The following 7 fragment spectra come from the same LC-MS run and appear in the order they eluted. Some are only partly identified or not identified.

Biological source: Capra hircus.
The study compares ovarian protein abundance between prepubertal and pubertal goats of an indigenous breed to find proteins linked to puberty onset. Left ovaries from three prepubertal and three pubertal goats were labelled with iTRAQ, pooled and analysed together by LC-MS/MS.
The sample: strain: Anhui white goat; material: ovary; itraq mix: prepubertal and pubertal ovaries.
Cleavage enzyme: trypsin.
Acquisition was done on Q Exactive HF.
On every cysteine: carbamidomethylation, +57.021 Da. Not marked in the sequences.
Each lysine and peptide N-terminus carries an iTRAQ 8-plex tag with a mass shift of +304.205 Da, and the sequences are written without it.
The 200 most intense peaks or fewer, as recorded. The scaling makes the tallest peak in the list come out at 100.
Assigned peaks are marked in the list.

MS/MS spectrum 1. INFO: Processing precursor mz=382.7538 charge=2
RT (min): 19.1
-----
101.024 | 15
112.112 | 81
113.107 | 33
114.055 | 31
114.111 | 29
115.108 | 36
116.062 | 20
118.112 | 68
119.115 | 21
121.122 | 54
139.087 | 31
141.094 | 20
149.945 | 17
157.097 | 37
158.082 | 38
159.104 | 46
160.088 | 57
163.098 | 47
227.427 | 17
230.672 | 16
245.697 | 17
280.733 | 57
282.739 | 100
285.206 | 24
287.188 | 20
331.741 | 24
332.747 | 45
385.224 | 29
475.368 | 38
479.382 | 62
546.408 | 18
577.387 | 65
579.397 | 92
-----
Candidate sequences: unassigned
Neutral mass: 763.493 Da

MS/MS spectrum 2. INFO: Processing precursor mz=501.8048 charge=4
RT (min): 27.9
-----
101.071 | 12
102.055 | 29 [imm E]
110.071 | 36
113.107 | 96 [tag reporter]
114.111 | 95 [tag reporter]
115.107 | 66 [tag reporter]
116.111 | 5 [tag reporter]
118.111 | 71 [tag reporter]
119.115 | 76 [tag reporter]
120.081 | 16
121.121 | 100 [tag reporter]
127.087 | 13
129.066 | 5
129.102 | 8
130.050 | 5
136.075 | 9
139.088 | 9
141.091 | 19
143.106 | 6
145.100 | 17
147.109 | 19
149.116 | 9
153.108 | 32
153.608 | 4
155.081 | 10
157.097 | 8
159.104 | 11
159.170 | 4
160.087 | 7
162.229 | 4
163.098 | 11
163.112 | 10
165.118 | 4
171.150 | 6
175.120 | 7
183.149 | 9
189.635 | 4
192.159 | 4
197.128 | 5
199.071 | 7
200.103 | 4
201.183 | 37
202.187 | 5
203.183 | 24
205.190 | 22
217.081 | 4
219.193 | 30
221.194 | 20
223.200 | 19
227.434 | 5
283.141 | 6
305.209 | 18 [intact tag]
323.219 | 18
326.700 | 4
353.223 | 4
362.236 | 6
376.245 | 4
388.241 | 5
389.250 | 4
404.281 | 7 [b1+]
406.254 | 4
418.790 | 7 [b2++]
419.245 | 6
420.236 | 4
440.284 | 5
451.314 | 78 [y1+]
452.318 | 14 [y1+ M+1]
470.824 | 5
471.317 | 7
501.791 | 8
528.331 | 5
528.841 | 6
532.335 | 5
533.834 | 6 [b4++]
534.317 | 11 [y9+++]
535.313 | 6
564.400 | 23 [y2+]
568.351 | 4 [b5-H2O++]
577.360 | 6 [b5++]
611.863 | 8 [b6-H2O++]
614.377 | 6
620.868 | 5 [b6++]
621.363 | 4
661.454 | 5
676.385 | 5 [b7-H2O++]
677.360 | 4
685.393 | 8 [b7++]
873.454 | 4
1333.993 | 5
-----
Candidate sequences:
* VKTESSEALK [0.90]
Matched intensity: 54%; Protein's organism: Capra hircus; Neutral mass: 2003.190 Da; Order not shown by the fragments: T3-E4

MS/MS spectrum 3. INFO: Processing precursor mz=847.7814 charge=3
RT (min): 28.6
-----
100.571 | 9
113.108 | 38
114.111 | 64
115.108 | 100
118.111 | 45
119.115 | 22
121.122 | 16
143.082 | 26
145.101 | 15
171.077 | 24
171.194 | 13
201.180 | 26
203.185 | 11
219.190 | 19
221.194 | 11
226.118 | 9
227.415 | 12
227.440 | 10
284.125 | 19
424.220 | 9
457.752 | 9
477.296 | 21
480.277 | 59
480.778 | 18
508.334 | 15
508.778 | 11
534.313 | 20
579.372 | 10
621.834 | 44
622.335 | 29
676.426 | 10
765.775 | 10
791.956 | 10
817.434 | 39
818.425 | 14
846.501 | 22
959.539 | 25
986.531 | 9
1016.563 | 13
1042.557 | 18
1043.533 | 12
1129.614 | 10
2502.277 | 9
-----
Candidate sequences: unknown
Neutral mass: 2540.322 Da

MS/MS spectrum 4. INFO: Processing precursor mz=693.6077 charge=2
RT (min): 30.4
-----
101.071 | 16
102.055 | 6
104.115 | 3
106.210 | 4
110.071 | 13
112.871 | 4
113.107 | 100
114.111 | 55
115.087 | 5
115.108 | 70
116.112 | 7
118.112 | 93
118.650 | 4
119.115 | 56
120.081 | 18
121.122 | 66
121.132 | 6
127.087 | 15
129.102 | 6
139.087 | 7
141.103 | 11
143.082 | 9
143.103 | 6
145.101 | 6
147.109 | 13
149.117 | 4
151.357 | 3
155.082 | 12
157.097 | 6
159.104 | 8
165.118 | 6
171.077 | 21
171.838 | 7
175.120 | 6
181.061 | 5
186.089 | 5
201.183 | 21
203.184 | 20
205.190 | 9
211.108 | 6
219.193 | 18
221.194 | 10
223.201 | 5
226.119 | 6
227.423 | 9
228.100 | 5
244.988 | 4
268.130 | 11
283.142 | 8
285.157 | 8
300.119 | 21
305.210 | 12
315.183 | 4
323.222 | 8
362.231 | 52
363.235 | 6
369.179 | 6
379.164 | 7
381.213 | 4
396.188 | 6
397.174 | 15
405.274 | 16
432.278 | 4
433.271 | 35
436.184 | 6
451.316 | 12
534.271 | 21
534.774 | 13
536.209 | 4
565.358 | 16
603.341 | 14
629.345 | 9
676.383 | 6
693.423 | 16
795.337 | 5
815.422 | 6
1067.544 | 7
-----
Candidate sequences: no reliable match
Neutral mass: 1385.201 Da

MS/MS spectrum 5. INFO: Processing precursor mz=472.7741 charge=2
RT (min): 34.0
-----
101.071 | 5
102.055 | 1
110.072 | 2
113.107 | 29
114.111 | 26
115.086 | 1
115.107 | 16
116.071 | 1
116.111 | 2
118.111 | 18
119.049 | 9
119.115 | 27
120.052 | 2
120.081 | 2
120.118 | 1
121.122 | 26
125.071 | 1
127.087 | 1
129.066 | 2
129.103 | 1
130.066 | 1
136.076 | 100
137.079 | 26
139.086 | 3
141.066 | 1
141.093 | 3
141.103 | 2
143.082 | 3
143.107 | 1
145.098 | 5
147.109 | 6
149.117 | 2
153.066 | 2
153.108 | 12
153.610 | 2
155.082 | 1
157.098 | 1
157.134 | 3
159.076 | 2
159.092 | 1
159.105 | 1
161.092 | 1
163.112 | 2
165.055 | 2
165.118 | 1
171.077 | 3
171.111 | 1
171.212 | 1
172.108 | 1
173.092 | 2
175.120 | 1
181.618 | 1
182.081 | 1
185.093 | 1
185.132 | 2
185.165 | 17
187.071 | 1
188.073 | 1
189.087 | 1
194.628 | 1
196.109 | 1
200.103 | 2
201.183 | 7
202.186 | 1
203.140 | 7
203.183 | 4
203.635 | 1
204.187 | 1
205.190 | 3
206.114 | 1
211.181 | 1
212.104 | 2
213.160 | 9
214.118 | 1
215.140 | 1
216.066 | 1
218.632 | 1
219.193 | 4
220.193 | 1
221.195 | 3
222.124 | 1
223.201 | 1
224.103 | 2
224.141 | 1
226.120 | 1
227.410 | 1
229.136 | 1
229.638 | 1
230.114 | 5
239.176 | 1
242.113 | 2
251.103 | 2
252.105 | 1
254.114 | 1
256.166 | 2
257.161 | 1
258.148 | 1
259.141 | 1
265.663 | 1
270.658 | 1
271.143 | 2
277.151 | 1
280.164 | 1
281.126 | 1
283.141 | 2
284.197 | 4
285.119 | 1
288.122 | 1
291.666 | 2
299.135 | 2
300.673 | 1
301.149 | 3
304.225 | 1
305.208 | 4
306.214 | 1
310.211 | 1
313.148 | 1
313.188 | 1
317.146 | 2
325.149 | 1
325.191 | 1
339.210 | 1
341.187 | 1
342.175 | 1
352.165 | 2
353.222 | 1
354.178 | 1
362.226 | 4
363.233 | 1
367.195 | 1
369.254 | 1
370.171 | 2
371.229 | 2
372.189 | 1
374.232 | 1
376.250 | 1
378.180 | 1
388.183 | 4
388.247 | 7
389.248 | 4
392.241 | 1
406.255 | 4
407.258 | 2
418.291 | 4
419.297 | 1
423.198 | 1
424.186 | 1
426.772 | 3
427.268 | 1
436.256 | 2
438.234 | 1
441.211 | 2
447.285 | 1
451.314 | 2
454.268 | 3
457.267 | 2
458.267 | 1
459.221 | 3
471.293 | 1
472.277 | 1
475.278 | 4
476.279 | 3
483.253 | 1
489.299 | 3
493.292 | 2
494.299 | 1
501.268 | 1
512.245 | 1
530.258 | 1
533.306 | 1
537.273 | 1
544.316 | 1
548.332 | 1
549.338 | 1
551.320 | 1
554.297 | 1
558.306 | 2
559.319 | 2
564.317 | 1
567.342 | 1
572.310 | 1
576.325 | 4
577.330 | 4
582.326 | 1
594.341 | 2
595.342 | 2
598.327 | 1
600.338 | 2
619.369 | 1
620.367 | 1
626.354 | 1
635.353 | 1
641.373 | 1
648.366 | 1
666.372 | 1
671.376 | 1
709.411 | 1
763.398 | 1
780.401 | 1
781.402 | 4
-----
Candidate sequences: unknown
Neutral mass: 943.534 Da

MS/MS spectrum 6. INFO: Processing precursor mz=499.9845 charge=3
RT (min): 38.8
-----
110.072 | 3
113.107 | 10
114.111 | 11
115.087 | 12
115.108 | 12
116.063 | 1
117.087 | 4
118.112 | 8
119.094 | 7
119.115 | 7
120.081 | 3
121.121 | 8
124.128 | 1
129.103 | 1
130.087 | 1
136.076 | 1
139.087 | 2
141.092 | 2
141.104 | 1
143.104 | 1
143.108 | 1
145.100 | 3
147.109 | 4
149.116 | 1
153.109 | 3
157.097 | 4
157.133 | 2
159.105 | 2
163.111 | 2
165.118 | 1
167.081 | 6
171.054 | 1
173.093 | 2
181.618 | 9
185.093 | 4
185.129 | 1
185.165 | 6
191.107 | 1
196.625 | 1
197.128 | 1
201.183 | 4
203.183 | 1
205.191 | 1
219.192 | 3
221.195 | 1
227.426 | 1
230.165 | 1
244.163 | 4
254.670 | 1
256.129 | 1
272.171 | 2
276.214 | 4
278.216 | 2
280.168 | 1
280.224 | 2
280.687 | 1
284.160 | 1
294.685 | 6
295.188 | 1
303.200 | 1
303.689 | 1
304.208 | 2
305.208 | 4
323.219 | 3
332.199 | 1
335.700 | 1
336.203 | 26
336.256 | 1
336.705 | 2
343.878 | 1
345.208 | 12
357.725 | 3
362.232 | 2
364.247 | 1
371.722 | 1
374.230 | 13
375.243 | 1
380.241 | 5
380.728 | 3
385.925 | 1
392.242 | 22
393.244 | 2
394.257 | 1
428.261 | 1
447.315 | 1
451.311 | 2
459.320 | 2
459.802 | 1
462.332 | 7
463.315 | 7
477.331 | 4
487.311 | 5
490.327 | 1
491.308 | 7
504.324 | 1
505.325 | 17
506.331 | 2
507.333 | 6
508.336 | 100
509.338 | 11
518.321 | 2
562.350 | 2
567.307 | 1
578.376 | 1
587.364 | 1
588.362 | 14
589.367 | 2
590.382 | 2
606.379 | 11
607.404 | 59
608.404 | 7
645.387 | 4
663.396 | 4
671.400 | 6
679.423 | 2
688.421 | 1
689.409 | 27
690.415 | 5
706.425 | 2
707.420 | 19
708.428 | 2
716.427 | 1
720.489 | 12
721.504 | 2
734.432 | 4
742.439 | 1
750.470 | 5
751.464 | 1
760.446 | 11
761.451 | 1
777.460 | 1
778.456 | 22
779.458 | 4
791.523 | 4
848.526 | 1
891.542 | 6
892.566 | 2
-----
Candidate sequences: not identified
Neutral mass: 1496.932 Da

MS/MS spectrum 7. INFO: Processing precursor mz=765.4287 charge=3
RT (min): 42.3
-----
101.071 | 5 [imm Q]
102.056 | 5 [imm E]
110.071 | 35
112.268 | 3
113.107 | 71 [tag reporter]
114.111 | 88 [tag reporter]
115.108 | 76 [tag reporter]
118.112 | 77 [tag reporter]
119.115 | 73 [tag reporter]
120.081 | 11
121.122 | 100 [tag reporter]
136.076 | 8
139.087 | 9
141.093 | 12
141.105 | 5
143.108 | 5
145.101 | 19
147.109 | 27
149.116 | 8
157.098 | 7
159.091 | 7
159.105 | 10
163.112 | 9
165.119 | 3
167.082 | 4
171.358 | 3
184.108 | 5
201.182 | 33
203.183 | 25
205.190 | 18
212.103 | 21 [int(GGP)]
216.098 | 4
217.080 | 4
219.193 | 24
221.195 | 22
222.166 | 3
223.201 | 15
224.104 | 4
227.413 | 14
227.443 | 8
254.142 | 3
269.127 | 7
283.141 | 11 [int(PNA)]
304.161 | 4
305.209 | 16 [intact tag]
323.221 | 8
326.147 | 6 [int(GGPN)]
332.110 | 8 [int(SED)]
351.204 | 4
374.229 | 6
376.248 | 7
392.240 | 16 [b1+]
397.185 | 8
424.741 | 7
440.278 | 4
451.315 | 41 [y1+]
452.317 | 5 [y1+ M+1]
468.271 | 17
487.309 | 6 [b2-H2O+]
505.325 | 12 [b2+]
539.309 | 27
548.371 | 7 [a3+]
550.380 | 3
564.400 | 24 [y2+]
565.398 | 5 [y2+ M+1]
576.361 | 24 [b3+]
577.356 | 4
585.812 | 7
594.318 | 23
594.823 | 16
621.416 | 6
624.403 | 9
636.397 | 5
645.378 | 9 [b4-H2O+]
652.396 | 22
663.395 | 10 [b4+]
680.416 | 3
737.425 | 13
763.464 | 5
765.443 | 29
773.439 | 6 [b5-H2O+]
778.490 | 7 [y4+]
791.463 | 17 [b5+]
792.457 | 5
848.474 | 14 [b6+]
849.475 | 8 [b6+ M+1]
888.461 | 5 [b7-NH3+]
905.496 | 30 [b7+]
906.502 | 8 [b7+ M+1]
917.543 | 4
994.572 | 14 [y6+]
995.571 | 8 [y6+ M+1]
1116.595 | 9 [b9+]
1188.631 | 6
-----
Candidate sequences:
* SLASQGGPNAISEDVLK [0.99]
Matched intensity: 57%; Neutral mass: 2293.264 Da; Order not shown by the fragments: P8-N9, A10-I11, S12-E13, D14-V15